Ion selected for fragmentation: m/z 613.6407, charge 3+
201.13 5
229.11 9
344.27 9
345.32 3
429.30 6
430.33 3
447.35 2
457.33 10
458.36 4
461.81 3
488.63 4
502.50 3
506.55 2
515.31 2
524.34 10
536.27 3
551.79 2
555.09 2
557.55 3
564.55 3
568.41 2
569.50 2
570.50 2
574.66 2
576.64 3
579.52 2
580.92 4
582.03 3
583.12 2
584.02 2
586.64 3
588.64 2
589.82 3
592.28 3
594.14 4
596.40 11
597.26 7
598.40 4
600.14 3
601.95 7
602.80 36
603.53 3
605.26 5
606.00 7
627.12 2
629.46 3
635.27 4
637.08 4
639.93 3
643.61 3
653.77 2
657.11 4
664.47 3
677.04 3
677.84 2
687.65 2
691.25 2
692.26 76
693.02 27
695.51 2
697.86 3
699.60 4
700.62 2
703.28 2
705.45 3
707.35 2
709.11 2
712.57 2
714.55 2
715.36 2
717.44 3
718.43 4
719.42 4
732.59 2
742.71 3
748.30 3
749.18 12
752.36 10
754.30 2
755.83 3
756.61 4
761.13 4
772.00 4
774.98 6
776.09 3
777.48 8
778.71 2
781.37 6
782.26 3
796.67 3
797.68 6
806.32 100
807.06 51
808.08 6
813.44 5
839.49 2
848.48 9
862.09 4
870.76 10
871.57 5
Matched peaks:
| m/z | ion |
|---|---|
| 229.11 | b2 |
| 344.27 | b3 |
| 457.33 | b4 or y7++ |
| 629.46 | y5 |
| 692.26 | y11++ |
| 806.32 | y13++ |
| 870.76 | y14++ |
Potential peptides:
* VEDLPSWVHFPEVER (prob. 0.99)
Mods: none
Chemical formula: C85H123N21O25
Calculated mass: 1837.8999 Da
Precursor mass error: +0.2 ppm
Observed mass: 1837.900 Da
Order taken from the database: P5-F10, P11-R15

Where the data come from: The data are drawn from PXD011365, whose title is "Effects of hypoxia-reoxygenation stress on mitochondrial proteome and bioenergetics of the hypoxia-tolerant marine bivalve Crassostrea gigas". Sample source (organism): Magallana gigas. Experimental condition: material: gill mitochondria; extract: phosphoprotein-enriched mitochondrial proteins. The peptides come from proteins digested with trypsin. Low-resolution MS/MS; allow 0.5 m/z on fragment masses.